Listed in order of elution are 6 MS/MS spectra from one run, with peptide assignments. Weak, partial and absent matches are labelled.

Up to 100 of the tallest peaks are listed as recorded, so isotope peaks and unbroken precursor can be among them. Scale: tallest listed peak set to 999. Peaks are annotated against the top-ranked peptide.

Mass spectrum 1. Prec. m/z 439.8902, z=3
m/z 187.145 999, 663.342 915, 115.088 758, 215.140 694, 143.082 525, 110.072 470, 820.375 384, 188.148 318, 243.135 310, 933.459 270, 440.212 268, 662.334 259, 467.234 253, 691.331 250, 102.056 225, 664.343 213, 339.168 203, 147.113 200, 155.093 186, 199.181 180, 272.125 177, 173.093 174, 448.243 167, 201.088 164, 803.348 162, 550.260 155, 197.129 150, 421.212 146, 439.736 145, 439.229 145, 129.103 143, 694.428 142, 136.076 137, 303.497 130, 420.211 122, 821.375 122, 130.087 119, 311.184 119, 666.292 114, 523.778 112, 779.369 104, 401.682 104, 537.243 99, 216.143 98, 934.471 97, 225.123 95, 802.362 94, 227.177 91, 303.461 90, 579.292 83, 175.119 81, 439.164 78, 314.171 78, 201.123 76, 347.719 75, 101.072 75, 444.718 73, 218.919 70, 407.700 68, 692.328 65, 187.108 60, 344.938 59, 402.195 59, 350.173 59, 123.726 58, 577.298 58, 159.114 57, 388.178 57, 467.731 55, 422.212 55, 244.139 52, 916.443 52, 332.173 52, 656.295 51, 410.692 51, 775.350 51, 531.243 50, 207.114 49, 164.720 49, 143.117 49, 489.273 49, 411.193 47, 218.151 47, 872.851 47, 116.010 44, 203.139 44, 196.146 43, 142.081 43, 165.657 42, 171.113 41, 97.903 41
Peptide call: not identified

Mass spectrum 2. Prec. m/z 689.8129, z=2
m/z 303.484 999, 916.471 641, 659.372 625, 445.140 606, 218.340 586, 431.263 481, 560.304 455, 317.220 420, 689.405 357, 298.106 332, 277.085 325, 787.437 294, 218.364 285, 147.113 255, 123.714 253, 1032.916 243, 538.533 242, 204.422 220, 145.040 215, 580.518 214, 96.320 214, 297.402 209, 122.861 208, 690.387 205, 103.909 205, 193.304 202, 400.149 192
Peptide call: no peptide assigned

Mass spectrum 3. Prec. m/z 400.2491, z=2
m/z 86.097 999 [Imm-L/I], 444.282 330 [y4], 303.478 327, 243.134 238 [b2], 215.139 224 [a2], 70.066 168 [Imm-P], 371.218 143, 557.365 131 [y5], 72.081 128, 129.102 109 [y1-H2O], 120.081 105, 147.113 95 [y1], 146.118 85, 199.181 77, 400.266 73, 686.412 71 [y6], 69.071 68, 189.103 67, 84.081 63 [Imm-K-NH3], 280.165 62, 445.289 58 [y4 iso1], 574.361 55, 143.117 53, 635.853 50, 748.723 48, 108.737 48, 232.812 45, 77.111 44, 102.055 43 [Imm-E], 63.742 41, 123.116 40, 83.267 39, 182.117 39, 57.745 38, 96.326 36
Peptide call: IELSLPK
Confidence: moderate, 70%

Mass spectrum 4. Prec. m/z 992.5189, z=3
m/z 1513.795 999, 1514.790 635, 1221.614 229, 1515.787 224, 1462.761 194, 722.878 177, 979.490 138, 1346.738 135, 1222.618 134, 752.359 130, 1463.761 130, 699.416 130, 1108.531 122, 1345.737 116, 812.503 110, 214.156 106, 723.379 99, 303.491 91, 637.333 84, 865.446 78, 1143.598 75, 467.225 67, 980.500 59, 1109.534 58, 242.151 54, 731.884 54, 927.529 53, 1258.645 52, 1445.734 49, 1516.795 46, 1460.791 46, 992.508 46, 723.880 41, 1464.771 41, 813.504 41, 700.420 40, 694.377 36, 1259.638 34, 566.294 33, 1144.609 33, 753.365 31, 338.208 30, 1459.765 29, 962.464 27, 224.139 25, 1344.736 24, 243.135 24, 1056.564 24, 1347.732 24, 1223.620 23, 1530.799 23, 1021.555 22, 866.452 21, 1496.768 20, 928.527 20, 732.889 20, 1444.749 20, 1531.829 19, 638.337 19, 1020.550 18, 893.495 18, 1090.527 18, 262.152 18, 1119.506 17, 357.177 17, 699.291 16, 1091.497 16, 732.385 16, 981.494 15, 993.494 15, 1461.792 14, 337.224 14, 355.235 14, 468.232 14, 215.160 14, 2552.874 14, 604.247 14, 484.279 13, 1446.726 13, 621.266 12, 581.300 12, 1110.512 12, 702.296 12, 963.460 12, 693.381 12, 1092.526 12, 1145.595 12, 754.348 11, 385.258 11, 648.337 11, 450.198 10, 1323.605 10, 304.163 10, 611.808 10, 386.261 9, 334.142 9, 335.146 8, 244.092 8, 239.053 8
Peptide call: none found

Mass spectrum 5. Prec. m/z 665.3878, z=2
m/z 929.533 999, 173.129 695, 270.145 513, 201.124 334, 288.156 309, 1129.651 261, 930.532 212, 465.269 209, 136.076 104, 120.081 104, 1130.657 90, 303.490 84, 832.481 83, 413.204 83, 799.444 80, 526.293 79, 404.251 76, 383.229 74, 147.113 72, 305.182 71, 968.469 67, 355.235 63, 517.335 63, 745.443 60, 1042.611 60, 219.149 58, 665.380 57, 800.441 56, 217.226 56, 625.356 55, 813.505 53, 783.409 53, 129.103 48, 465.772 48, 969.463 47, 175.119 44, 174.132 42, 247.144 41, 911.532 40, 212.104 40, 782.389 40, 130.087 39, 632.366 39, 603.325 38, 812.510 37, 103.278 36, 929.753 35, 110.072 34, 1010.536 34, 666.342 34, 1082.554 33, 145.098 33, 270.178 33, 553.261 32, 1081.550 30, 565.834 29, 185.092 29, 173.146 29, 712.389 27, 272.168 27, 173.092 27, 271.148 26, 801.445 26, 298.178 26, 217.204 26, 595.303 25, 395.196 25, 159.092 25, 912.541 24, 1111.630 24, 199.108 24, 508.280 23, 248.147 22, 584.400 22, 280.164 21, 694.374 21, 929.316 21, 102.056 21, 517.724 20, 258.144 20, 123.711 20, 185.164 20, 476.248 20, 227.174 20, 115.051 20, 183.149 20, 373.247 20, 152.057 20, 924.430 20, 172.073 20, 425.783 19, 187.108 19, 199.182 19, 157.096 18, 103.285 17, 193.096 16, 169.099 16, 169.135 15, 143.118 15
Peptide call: no peptide assigned

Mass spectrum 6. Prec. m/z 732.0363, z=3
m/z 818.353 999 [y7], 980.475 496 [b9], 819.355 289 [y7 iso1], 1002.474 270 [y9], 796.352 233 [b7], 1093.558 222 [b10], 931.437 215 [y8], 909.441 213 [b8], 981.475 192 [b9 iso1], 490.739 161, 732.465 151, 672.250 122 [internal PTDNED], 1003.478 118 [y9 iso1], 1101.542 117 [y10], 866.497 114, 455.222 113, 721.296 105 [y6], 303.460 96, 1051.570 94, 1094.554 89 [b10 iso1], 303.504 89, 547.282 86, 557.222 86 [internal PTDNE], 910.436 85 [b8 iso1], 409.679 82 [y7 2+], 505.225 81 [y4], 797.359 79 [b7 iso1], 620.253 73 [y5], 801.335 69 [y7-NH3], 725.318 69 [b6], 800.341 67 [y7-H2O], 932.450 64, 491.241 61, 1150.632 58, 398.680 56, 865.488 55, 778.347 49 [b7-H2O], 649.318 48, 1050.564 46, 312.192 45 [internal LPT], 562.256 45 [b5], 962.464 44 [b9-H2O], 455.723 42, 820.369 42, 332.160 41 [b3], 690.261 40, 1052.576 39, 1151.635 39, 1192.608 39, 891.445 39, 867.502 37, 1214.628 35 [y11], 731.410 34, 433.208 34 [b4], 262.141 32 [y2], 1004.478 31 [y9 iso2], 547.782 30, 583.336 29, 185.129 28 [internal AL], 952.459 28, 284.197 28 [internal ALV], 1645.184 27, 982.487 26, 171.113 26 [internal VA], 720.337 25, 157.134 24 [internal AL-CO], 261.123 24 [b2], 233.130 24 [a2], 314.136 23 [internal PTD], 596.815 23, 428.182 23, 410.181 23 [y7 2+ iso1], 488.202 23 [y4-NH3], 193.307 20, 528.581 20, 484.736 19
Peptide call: PYATEYALALVALPTDNEDK
Confidence: high, 90%

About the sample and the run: Taxonomy: Drosophila melanogaster. Recorded for this sample: material: cultured cells; medium: Schneider's Drosophila medium; time: 48 h. Proteins were subjected to digestion with trypsin. MS/MS on Q Exactive HF, fragmentation by HCD.